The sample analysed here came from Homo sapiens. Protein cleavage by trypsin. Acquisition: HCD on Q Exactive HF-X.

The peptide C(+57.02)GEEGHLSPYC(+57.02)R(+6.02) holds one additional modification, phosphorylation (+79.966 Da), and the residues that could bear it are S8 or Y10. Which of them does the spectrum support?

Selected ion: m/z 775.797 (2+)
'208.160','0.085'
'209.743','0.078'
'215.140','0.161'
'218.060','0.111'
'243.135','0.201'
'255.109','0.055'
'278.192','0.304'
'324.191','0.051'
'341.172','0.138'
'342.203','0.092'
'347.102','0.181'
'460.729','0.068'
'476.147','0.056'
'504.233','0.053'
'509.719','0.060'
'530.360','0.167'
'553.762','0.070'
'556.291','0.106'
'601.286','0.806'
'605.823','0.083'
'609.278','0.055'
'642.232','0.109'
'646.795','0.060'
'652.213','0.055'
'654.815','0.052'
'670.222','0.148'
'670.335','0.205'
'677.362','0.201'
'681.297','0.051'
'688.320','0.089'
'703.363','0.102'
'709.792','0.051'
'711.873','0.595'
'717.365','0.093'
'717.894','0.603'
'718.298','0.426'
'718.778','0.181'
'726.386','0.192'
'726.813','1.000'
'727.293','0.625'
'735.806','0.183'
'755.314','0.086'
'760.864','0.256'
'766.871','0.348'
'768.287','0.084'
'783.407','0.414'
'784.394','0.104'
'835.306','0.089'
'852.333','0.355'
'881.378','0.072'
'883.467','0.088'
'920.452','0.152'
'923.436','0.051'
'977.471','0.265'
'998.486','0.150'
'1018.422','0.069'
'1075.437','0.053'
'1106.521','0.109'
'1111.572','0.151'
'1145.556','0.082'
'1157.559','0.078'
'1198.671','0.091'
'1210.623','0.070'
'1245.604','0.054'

site: S8 | peptide: C(+57.02)GEEGHLS(+79.97)PYC(+57.02)R(+6.02). For y3 at 504.233 and y4 at 601.286, S8 gives a match and placement on Y10 gives none.

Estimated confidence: 0.99
Matched peaks: 726.813 [precursor-H3PO4 2+], 601.286 [y4], 852.333 [b8-H3PO4], 977.471 [y8-H3PO4], 347.102 [b3], 920.452 [y7-H3PO4], 670.222 [b6], 341.172 [y2], 218.060 [b2], 642.232 [a6], 1106.521 [y9-H3PO4], 768.287 [y5], 881.378 [y6], 553.762 [y9-H3PO4 2+], 1018.422 [y7], 460.729 [y7-H3PO4 2+], 509.719 [y7 2+], 646.795 [y11-H3PO4 2+], 476.147 [b4], 652.213 [b6-H2O], 1075.437 [y8], 504.233 [y3]